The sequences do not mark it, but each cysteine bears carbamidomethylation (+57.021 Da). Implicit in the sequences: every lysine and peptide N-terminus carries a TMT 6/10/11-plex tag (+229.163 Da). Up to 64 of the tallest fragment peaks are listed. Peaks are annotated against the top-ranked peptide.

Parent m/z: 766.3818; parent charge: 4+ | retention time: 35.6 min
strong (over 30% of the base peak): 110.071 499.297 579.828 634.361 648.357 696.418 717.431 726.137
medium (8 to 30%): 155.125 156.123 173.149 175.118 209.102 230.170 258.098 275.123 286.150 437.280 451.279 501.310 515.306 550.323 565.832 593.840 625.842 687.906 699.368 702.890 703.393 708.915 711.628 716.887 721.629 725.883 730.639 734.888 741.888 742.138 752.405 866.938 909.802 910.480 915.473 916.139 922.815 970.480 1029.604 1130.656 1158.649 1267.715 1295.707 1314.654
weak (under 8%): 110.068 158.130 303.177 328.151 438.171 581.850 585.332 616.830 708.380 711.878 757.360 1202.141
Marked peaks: 175.118 y1, 303.177 y2, 451.279 b4++, 1029.604 b5, 515.306 b5++, 1158.649 b6, 579.828 b6++, 1295.707 b7, 648.357 b7++, 716.887 b8++, 752.405 b9++, 866.938 b12++, 286.150 y2-NH3, 499.297 y4-CH4SO, 616.830 y8-H3PO4++, 708.380 b8-NH3++, 1130.656 a6, 1267.715 a7, 741.888 precursor-H3PO4++++, 110.071 imm H, 230.170 cleaved tag, 742.138 precursor-H3PO4++++ isotope
Suggested sequence: AKNEQEHHAGGDS[Phospho]QKDIM[Oxidation]QR, fairly confident, 90%
Modifications: phosphorylation on S13 and oxidation on M18; Formula: C115[13C]12H208N36[15N]3O44PS; Calculated mass: 3061.5009 Da; Share of listed intensity explained: 43%; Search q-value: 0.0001; Protein's organism: Homo sapiens; Measured neutral mass: 3061.498 Da; Residues whose order the peaks leave open: A1-E4, G10-D12, S13-M18

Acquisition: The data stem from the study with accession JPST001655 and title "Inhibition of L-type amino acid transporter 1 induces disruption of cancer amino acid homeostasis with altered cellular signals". The biological material was derived from Homo sapiens. Conditions of this sample: material: biliary tract cancer cells; strain: KKU-100; time: 15 min; extract: Fe(III)-IMAC phosphopeptide enrichment. Cleavage enzyme: trypsin. Spectrometer: Q Exactive.